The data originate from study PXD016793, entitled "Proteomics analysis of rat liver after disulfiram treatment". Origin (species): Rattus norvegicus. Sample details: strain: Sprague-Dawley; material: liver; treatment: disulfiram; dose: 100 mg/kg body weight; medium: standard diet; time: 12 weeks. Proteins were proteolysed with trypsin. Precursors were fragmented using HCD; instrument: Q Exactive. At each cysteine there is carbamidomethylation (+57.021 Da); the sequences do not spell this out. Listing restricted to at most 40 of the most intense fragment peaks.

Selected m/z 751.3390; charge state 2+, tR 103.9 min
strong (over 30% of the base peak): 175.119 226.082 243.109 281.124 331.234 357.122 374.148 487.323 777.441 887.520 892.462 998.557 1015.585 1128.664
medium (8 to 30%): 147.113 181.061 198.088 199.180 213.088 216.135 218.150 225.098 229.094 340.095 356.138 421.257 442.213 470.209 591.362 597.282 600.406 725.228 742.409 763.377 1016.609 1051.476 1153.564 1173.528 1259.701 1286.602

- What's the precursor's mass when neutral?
  Neutral mass = 2 × (m/z − 1.00728) = 1500.663 Da.

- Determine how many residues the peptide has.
  Number of residues: 12.

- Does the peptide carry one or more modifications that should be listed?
  Yes. Modification list: cyclisation to pyroglutamate on the N-terminus.

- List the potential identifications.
  1. [Gln->pyro-Glu]-QNCSHDWGIFVR (very strong)

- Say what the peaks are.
  - y7, 892.462
- y1, 175.119
- y6, 777.441
- b2, 226.082
- b6, 725.228
- a2, 198.088
- y5, 591.362
- y3, 421.257
Further peaks fit a co-eluting peptide: QNMLQGTEIGVLAK, charge 2, m/z 751.41; its peaks: y1 147.113, y2 218.150, b2 243.109, y3 331.234, b3 374.148, y5 487.323, y6 600.406, y9 887.520, y10 1015.585, y11 1128.664, y12 1259.701